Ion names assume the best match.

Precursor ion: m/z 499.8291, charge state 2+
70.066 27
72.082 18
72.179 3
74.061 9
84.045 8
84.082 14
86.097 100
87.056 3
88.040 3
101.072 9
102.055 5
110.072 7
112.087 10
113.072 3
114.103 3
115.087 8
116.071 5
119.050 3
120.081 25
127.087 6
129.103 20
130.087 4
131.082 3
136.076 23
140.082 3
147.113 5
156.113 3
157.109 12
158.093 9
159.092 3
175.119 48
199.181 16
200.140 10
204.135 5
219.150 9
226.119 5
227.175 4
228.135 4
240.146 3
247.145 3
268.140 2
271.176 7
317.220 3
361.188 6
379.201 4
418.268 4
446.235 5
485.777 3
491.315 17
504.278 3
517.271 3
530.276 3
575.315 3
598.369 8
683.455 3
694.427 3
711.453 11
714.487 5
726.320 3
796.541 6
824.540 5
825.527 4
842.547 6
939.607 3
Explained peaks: immonium Q-17 (84.05); immonium L/I (86.10); immonium Q (101.07); immonium R-17 (112.09); y1-18 (157.11); y1-17 (158.09); y1 (175.12); b2-17 (268.14); y2-17 (271.18); prec-17(2+) (491.32); b5 (598.37); a6 (683.46); b6-17 (694.43); b6 (711.45); y6 (714.49); a7 (796.54); b7 (824.54); y7-17 (825.53); y7 (842.55)
Leading candidate: RQLSLLLR, 0.99
Elemental formula: C44H83N15O11; Calculated monoisotopic mass: 997.6396 Da; Bonds covered: 5 of 7; Protein match: ATP synthase subunit alpha (atpA, A0A0K2G725); Observed mass: 997.644 Da; Residues whose order the peaks leave open: L3-L5

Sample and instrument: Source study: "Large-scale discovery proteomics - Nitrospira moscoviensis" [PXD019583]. The sample is from Nitrospira moscoviensis. Recorded for this sample: strain: M-1; genome: NZ_CP011801.1; material: cells; medium: NOB mineral salts medium with nitrite; setting: membrane bioreactor, steady state; extract: membrane protein fraction (DDM solubilised). The digestion used trypsin. Instrument for these spectra: Q Exactive.